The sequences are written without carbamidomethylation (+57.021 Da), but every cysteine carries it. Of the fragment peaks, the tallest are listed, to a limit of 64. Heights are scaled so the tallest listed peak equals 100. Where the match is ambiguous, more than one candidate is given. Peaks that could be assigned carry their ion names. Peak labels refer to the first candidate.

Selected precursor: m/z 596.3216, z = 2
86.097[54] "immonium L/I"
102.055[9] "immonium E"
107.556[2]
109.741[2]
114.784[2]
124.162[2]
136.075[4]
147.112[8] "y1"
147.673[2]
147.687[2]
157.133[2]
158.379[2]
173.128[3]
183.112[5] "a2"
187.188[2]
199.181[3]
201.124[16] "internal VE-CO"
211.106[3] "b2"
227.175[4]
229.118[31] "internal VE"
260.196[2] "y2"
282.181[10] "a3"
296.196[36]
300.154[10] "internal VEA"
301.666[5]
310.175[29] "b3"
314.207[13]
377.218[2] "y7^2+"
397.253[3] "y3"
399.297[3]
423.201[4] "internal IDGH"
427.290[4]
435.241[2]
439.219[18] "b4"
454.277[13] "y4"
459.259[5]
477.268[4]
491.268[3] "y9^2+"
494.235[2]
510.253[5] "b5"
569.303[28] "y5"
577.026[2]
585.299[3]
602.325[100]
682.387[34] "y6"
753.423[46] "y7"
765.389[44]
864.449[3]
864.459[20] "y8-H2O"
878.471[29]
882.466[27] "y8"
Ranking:
  [Gln->pyro-Glu]-QVVEAIDGHIK, 0.99
Chemical formula: C53H86N14O17 | Calculated monoisotopic mass: 1190.6295 Da | Matched intensity: 57% | Backbone bonds with an ion: 9 of 10 | Stretches of unproven order: Q1-V2

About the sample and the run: The specimen is from Nematostella vectensis. The protease here was trypsin. Mass spectrometer: Q Exactive. Fragments with a clear isotope pattern were recalculated as singly charged ions.